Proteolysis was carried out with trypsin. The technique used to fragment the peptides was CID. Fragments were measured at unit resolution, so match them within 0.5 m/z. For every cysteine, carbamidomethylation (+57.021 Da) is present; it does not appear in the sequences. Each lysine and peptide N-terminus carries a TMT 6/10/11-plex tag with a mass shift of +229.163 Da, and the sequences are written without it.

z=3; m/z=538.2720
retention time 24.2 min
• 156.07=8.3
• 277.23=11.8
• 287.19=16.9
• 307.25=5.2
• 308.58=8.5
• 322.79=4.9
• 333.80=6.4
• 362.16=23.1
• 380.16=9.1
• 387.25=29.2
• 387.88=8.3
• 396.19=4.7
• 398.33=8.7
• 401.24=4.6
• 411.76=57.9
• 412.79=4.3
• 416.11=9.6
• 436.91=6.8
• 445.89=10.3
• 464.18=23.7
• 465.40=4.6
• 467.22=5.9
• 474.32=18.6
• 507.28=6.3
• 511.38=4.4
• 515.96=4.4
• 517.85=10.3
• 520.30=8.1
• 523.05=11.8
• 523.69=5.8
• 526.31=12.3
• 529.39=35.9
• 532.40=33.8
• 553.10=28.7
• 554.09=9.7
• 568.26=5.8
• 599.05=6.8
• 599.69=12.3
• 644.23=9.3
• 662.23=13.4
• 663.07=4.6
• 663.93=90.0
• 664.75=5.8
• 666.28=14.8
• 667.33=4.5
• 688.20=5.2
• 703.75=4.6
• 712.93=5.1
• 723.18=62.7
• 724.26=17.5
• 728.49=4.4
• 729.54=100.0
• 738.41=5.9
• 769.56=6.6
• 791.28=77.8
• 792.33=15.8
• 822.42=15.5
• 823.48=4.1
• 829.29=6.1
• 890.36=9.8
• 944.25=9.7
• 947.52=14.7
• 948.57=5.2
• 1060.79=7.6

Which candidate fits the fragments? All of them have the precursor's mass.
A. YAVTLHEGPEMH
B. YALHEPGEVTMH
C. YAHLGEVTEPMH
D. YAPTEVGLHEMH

D

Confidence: confident
Fragment ions: 729.54 -> b11++ | 663.93 -> b10++ | 791.28 -> b5 | 723.18 -> y6 | 411.76 -> y7++ | 532.40 -> precursor-H2O+++ | 553.10 -> y4 | 464.18 -> b2 | 362.16 -> y6++ | 474.32 -> b7++ | 724.26 -> y6 iso1 | 287.19 -> y2 | 792.33 -> b5 iso1 | 822.42 -> y7 | 666.28 -> y5 | 947.52 -> b7 | 662.23 -> b4 | 599.69 -> b9++ | 277.23 -> y4++ | 445.89 -> b6++ | 517.85 -> y9-H2O++ | 890.36 -> b6 | 554.09 -> y4 iso1 | 416.11 -> y3 | 644.23 -> b4-H2O | 156.07 -> y1 | 333.80 -> y5++ | 467.22 -> y8-H2O++ | 948.57 -> b7 iso1 | 663.07 -> b4 iso1 | 667.33 -> y5 iso1 | 823.48 -> y7 iso1